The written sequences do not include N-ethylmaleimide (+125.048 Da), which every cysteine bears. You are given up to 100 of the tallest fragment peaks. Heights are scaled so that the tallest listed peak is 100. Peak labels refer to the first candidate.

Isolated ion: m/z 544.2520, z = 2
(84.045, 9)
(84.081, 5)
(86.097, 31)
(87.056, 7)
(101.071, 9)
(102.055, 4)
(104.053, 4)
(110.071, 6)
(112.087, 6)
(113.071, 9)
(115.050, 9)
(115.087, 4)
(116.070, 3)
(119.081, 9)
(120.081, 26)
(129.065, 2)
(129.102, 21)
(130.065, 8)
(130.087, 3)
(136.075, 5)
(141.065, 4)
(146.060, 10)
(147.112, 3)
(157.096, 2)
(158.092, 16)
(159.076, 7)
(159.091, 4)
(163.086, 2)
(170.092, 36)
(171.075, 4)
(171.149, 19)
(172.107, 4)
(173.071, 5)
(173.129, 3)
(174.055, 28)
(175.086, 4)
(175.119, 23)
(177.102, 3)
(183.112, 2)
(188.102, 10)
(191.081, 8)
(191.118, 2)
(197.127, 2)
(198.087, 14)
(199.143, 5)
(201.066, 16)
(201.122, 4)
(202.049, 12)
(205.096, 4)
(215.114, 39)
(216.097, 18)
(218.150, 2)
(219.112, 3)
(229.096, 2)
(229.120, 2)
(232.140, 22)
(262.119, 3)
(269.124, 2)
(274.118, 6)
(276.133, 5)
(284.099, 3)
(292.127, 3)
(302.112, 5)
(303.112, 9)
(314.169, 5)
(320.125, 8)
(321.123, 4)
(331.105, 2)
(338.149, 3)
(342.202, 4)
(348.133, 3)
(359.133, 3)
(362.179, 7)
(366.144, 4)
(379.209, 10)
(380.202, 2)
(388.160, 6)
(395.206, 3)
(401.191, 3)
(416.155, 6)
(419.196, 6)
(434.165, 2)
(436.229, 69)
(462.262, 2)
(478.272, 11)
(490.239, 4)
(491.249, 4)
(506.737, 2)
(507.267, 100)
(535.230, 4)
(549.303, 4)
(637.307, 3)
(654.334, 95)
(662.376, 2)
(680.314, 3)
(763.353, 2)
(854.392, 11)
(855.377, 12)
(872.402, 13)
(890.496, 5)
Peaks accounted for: y1 = 175.12 | y2 = 232.14 | y3 = 379.21 | y4 = 436.23 | y5 = 507.27 | y6 = 654.33 | y7 = 872.40 | b2 = 115.05 | b3 = 216.10 | b4 = 434.17 | y1-NH3 = 158.09 | y2-NH3 = 215.11 | y3-NH3 = 362.18 | y5-NH3 = 490.24 | y6-NH3 = 637.31 | y7-NH3 = 855.38 | y9-H2O++ = 506.74 | b3-H2O = 198.09 | b4-H2O = 416.16 | a2 = 87.06 | a3 = 188.10 | internal-AG-CO = 101.07 | internal-AG = 129.07 | internal-GT-H2O = 141.07 | internal-GT = 159.08 | internal-GF-CO = 177.10 | internal-FA-CO = 191.12 | internal-GF = 205.10 | internal-FA = 219.11 | internal-GFG = 262.12 | internal-FAG = 276.13 | internal-TW[+31.9898]-CO = 292.13 | internal-TW[+31.9898]-H2O = 302.11 | internal-TW[+31.9898] = 320.13 | internal-W[+31.9898]F-CO = 338.15 | internal-W[+31.9898]F = 366.14 | imm(R-NH3) = 112.09 | imm(F) = 120.08 | imm(W) = 159.09
First choice: GGTW[+31.9898]FAGFGR (90%)
PTMs: dioxidation on W4; Chemical formula: C50H66N14O14; Monoisotopic mass: 1086.4883 Da; Matched intensity: 59%; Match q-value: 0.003; Organism: Rattus norvegicus; Order taken from the database: none

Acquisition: Organism of origin: Rattus norvegicus. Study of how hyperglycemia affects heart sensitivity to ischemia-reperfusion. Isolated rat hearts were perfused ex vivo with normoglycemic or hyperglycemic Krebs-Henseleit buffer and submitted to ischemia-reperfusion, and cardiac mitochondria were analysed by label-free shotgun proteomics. Sample conditions: material: cardiac mitochondria; treatment: ex vivo ischemia-reperfusion; medium: hyperglycemic Krebs-Henseleit buffer. The protein sample was treated with trypsin for digestion. Instrument: Q Exactive HF.